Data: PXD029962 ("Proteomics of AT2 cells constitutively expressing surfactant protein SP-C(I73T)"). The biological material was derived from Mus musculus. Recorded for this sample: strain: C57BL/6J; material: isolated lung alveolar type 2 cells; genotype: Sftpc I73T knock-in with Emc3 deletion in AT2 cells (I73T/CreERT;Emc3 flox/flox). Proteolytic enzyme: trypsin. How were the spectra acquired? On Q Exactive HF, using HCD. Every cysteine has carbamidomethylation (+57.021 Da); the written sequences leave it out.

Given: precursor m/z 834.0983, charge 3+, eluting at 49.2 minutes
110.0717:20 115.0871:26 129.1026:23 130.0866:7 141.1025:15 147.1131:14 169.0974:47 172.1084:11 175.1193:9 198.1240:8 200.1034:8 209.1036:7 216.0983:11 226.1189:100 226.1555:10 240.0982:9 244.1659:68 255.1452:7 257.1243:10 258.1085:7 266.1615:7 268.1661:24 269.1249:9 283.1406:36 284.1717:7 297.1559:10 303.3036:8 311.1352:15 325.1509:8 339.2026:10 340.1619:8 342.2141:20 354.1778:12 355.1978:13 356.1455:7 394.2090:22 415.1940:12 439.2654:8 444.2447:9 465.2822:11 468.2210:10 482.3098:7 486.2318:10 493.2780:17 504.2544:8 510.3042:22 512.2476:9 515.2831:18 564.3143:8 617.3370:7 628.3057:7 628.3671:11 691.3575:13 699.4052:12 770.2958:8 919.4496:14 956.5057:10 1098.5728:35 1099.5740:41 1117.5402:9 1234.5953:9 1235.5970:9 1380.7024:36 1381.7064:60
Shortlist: {"ASQQAAAPQPAVPGQPQQGSFVAHK": "probable, 90%"}
Monoisotopic mass: 2499.2619 Da
Share of listed intensity explained: 28%
Protein match: Zinc finger CCCH domain-containing protein 18 (Zc3h18, Q0P678)
Location: 786-810
Explained peaks:
H immonium: 110.07
y1-H2O: 129.10
y1-NH3: 130.09
y1: 147.11
y2-H2O: 266.16
b3-H2O: 269.12
y2: 284.17
b4: 415.19
b5-H2O: 468.22
b5: 486.23
b7: 628.31
y10: 1098.57
y10 M+1: 1099.57
y13: 1380.70
y13 M+1: 1381.71